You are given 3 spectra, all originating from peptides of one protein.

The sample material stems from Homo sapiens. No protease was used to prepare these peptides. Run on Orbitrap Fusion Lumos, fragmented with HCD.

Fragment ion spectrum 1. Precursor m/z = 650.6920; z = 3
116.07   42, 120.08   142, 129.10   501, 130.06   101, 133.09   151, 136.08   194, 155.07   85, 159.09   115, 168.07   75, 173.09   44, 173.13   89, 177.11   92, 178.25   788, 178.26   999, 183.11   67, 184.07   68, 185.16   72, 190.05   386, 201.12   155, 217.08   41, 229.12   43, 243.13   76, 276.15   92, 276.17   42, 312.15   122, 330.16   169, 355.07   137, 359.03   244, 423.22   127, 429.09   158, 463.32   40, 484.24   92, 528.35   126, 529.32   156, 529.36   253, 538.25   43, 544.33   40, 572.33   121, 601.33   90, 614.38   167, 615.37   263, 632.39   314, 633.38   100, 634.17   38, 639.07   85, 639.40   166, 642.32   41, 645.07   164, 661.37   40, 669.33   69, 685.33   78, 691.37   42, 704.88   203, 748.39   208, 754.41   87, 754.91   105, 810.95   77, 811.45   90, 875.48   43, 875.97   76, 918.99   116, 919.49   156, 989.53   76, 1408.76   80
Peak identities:
  276.15 y2
  423.22 y3
  538.25 y4
  748.39 y6
  989.53 y8
  1408.76 y12
  704.88 y12^2
  754.41 y13^2
  810.95 y14^2
  875.48 y15^2
  918.99 y16^2
  201.12 b2
  330.16 b3
  183.11 b2-18
  312.15 b3-18
  173.13 a2
  601.33 internal PLDFK
  120.08 imm. F
  136.08 imm. Y
  754.91 y13^2 M+1
  811.45 y14^2 M+1
  875.97 y15^2 M+1
  919.49 y16^2 M+1
Ranking:
  ISELVYGAKLQPLDFKE	99%

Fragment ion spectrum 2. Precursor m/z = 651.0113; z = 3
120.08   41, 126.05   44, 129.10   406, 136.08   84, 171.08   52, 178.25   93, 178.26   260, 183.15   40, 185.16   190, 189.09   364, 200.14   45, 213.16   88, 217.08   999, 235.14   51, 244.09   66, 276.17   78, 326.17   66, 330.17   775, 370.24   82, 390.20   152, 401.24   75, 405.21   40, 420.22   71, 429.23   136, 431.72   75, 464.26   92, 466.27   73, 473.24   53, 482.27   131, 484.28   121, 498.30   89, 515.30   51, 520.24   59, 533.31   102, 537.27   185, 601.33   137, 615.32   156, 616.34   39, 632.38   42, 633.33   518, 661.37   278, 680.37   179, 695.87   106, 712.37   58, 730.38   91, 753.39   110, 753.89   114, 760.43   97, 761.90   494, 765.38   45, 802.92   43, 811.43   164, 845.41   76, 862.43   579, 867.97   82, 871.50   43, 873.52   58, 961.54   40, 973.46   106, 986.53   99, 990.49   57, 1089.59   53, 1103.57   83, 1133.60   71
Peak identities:
  390.20 y3
  537.27 y4
  765.38 y6
  862.43 y7
  431.72 y7^2
  990.49 y8
  1103.57 y9
  616.34 y10^2
  680.37 y12^2
  761.90 y13^2
  811.43 y14^2
  867.97 y15^2
  217.08 b2
  330.17 b3
  429.23 b4
  961.54 b9
  1089.59 b10
  244.09 y2-18
  520.24 y4-17
  845.41 y7-17
  973.46 y8-17
  753.39 y13-17^2
  802.92 y14-17^2
  189.09 a2
  401.24 a4
  185.16 internal LV-28
  200.14 internal AK
  213.16 internal LV
  276.17 internal FK
  326.17 internal PLD
  370.24 internal KLQ
  405.21 internal FKE
  420.22 internal YGAK
  473.24 internal PLDF
  601.33 internal PLDFK
  730.38 internal PLDFKE
  120.08 imm. F
  136.08 imm. Y
  753.89 y13-17^2 M+1
Ranking:
  SELVYGAKLQPLDFKEN	99%

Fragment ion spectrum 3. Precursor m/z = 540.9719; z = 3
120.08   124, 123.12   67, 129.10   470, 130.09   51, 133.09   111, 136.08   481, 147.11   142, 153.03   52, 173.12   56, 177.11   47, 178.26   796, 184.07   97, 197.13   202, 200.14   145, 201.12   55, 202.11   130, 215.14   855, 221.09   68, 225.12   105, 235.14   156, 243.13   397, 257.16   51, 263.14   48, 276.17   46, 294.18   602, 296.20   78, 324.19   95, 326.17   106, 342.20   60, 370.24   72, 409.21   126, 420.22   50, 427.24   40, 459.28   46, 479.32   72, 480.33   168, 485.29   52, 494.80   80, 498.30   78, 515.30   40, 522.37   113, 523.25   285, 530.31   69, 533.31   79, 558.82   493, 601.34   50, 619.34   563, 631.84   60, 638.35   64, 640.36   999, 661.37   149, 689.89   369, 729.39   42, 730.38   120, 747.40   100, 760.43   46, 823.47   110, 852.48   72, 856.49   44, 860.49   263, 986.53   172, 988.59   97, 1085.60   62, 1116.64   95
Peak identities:
  147.11 y1
  294.18 y2
  409.21 y3
  619.34 y5
  747.40 y6
  860.49 y7
  988.59 y8
  494.80 y8^2
  530.31 y9^2
  1116.64 y10
  558.82 y10^2
  640.36 y11^2
  427.24 y11^3
  689.89 y12^2
  243.13 b2
  342.20 b3
  129.10 y1-18
  130.09 y1-17
  276.17 y2-18
  601.34 y5-18
  729.39 y6-18
  730.38 y6-17
  631.84 y11-17^2
  225.12 b2-18
  324.19 b3-18
  856.49 b8-18
  215.14 a2
  200.14 internal AK
  221.09 internal YG
  235.14 internal VY-28
  257.16 internal GAK
  263.14 internal VY
  326.17 internal PLD
  370.24 internal KLQ
  420.22 internal YGAK
  120.08 imm. F
  136.08 imm. Y
Ranking:
  ELVYGAKLQPLDFK	99%

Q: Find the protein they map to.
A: Antithrombin-III (SERPINC1, P01008).

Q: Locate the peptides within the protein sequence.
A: ISELVYGAKLQPLDFKE (193-209), SELVYGAKLQPLDFKEN (194-210), ELVYGAKLQPLDFK (195-208).

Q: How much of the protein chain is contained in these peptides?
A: They cover 4% of the protein, 18 of its 464 residues.